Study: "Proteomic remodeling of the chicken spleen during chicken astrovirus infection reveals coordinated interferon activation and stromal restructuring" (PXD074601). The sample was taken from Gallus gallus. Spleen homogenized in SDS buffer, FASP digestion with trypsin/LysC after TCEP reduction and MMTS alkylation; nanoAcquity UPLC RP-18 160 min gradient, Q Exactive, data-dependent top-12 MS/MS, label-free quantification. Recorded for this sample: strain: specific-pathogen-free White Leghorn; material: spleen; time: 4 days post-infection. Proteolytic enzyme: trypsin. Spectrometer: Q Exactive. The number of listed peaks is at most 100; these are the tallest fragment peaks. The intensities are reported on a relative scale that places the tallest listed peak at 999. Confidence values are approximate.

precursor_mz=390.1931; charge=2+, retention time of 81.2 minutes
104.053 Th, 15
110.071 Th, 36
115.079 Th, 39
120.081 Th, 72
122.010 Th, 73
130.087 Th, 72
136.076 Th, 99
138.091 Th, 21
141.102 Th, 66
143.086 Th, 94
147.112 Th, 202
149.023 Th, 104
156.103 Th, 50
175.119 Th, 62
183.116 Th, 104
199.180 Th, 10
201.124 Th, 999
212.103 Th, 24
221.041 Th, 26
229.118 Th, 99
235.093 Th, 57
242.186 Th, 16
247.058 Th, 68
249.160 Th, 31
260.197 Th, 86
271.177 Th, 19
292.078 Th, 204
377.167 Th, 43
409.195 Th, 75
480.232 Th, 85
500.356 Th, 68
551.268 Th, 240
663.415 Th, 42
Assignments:
* 147.112 = y(1)
* 260.197 = y(2)
* 409.195 = y(3)
* 480.232 = y(4)
* 551.268 = y(5)
* 229.118 = b(2)
* 130.087 = y(1)-17
* 242.186 = y(2)-18
* 201.124 = a(2)
* 221.041 = internal AC[Methylthio]
* 292.078 = internal AAC[Methylthio]
Matches:
* DLAAC[Methylthio]IK: very high, 98%
PTMs: methylthio (MMTS) blocking on C5
Elemental formula: C32H58N8O10S2
Error: -0.1 ppm
Explained intensity: 64%
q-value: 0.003
Measured neutral mass: 778.372 Da